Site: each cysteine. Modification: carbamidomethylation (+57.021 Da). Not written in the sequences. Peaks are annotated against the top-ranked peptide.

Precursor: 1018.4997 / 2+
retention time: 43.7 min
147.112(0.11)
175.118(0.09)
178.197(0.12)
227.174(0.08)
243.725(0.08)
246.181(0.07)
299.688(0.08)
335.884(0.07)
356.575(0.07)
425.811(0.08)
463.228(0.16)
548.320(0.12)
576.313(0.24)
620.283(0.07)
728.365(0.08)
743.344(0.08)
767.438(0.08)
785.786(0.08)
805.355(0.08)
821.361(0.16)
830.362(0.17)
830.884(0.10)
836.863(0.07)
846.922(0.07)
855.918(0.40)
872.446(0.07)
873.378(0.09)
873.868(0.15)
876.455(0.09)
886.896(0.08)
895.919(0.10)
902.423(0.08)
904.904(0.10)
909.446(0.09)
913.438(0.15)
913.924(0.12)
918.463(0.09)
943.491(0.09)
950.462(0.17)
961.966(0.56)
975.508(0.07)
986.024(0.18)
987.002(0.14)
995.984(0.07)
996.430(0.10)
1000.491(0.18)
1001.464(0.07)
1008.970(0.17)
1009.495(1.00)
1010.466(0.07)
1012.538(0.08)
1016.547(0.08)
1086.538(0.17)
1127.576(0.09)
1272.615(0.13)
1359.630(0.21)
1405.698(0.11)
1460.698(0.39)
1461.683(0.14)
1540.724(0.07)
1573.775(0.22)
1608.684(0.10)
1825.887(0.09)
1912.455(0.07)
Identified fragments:
y1 +K	147.112
y2 +V	246.181
y7	767.438
y10 +GFD	1086.538
y12 +GE	1272.615
y13 +S	1359.630
y14 +T	1460.698
y15 +L	1573.775
y16(2+) +H	855.918
y17 +D	1825.887
y17(2+)	913.438
y18(2+) +P	961.966
b4	463.228
b5 +L	576.313
b9	950.462
b17(2+)	895.919
y16-H2O(2+)	846.922
y17-NH3(2+)	904.904
b14-H2O(2+)	743.344
b16-H2O(2+)	830.362
b17-H2O(2+)	886.896
a5	548.320
precursor-H2O(2+)	1009.495
Rank 1: IPDHLTSGEGFDSFSSLVK
Assignment confidence: 99%
Close rivals: -
Modifications: none
Molecular formula: C91H138N22O31
Precursor error: -2.4 ppm
Cleavages seen: 11 of 18
Measured neutral mass: 2034.985 Da
Stretches of unproven order: G8-E9, G10-D12, S13-L17

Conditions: Fragmentation by HCD. Source: synthetic peptides.